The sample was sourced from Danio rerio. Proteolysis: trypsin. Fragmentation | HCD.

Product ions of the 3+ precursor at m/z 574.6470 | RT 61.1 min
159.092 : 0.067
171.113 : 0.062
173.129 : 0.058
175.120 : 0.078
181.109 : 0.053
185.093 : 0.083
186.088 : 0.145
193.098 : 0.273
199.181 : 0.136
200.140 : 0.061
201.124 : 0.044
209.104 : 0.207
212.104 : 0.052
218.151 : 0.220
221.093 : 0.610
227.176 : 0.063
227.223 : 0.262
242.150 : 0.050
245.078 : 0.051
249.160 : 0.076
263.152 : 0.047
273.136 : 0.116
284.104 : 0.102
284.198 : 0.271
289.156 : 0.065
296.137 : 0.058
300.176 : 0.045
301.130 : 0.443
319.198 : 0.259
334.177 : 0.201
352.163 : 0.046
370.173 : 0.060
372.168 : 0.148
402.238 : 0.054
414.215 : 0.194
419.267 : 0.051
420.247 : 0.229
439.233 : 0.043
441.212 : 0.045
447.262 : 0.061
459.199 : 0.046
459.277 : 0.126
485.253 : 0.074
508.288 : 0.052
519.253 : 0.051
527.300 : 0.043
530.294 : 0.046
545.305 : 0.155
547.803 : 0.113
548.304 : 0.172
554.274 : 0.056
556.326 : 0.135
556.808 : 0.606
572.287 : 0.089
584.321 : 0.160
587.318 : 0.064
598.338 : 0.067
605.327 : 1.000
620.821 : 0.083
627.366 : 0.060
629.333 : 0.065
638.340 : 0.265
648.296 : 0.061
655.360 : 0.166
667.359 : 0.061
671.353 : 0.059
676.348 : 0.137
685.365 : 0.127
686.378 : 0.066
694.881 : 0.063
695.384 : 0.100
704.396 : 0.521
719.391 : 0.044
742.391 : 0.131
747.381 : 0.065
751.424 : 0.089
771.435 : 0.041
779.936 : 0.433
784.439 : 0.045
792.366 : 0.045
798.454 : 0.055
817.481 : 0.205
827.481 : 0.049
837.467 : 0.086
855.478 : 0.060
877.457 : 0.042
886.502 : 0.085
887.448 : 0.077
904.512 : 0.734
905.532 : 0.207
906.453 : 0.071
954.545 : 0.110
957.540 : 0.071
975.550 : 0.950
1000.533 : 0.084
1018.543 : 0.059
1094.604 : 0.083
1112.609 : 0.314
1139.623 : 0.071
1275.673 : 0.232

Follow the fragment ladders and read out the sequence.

Since the precursor at m/z 574.6470 has charge 3+, its neutral mass is 1720.919 Da.

Reading from the C-terminal end, the y series starts at water plus a proton (19.018):
y2 218.151: +199.133 = maybe A + K; order not shown
y3 319.198: +101.047 = T
y4 420.247: +101.049 = T
y5 548.304: +128.057 = Q
y6 605.327: +57.023 = G
y7 704.396: +99.069 = V
y8 817.481: +113.085 = L/I
y9 904.512: +87.031 = S
y10 975.550: +71.038 = A
y11 1112.609: +137.059 = H
y12 1275.673: +163.064 = Y
From the last y ion to the intact peptide (MH+): 446.25 = an unread stretch

The b ladder begins at 1.007 (a proton) and is read from the N-terminus:
b2 221.093: +220.086 = maybe G + Y; order not shown
b3 334.177: +113.084 = L/I
b4 447.262: +113.085 = L/I
b6 747.381: +300.119 = maybe H + Y, or N + W; order not shown
b 1018.543: +271.162 = an unread stretch

These steps get as far as (220.086 Da)LLYHASLVGQTT(199.133 Da), leaving the gaps open. L = Leu or Ile.

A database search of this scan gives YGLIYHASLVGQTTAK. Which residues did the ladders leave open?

220.086: YG, 220.085 by calculation
199.133: AK, 199.132 by calculation
Peptide mass: 1720.915 Da (calculated).

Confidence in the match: confident
Marked peaks:
171.113	GL internal
181.109	HA-CO internal
186.088	GQ internal
193.098	a2
199.181	LI-CO internal
200.140	y2-H2O
201.124	y2-NH3
209.104	HA internal
218.151	y2
221.093	b2
227.176	LI internal
273.136	YH-CO internal
284.198	GLI internal
296.137	HAS internal
301.130	YH internal
319.198	y3
334.177	b3
372.168	YHA internal
402.238	y4-H2O
414.215	IYH internal
419.267	a4
420.247	y4
447.262	b4
459.199	YHAS internal
485.253	IYHA internal
527.300	LIYH internal
530.294	y5-H2O
547.803	y11-H2O++
548.304	y5
556.808	y11++
587.318	y6-H2O
605.327	y6
629.333	y12-H2O++
638.340	y12++
694.881	y13++
695.384	y13++ isotope
704.396	y7
719.391	a6
747.381	b6
751.424	y14++
779.936	y15++
817.481	y8
886.502	y9-H2O
887.448	b8-H2O
904.512	y9
957.540	y10-H2O
975.550	y10
1000.533	b9-H2O
1018.543	b9
1094.604	y11-H2O
1112.609	y11
1275.673	y12